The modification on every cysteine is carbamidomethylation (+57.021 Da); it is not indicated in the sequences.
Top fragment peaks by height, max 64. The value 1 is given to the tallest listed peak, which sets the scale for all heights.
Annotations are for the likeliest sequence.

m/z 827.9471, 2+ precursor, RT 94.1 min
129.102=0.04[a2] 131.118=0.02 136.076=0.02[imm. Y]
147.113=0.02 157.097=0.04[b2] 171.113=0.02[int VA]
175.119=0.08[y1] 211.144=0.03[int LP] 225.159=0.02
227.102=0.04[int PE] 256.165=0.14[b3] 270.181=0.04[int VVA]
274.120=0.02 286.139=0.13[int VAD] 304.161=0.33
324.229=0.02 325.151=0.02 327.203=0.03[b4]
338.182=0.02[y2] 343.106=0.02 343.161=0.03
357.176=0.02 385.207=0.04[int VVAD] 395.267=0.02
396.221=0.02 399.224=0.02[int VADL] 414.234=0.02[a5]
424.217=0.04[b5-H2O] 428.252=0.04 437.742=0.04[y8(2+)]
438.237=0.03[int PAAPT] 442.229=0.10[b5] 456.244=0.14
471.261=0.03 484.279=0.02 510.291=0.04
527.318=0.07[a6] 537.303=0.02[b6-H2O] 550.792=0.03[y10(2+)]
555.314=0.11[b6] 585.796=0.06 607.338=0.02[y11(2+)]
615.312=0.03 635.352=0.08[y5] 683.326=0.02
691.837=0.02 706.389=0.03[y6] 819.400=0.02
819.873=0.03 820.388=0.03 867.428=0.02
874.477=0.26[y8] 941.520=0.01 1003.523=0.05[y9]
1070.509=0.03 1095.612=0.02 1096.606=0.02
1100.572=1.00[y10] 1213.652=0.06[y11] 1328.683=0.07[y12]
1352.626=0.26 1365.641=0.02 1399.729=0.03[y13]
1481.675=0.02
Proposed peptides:
1. GVVADLPEPAAPTVYR (possible, 50%)
2. GVVADIPEPAAPTVYR (possible, 50%)

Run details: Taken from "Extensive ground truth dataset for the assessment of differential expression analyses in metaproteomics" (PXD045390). Protease: trypsin. Instrument used: Orbitrap Exploris 480. Fragmentation used: HCD.